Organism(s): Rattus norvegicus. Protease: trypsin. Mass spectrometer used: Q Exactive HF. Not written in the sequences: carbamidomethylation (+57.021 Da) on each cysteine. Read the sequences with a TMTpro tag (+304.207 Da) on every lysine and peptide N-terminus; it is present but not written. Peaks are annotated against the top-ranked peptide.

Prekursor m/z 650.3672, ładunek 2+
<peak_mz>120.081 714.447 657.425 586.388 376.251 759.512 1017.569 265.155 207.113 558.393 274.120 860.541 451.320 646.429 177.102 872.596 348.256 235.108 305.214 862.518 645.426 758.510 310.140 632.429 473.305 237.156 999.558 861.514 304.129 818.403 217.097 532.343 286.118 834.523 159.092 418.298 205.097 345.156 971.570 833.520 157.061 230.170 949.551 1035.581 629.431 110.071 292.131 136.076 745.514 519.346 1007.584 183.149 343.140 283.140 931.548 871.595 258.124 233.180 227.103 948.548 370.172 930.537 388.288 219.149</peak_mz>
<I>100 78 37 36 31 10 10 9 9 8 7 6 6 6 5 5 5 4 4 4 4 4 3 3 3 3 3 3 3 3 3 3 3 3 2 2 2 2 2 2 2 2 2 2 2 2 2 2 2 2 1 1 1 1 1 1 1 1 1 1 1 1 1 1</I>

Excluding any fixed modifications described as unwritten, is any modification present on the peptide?
None to report.

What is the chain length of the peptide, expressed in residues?
The peptide has 10 residues.

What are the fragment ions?
y2 at 265.16, b1 at 376.25, b2 at 473.31, b3 at 586.39, b4 at 657.43, b5 at 714.45, b6 at 861.51, b7 at 948.55, b8 at 1035.58, b7-18 at 930.54, b8-18 at 1017.57, a1 at 348.26, a3 at 558.39, a4 at 629.43, a6 at 833.52, a8 at 1007.58, GF-28 internal at 177.10, GF internal at 205.10, FS-28 internal at 207.11, FS-18 internal at 217.10, FS internal at 235.11, GFS-18 internal at 274.12, GFS internal at 292.13, imm(F) at 120.08, whole tag at 305.21

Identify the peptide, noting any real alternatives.
- APIAGFSSFV, secure

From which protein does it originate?
Sidekick cell adhesion molecule 2 (Sdk2, A0A0G2K999), residues 2166 to 2175.

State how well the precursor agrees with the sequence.
Using the theoretical m/z of 650.3670, one obtains an error of +0.2 ppm.

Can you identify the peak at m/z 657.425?
The ion b4 gives the peak at m/z 657.425; it corresponds to the first 4 residues (APIA), charge 1+.

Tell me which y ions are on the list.
y2.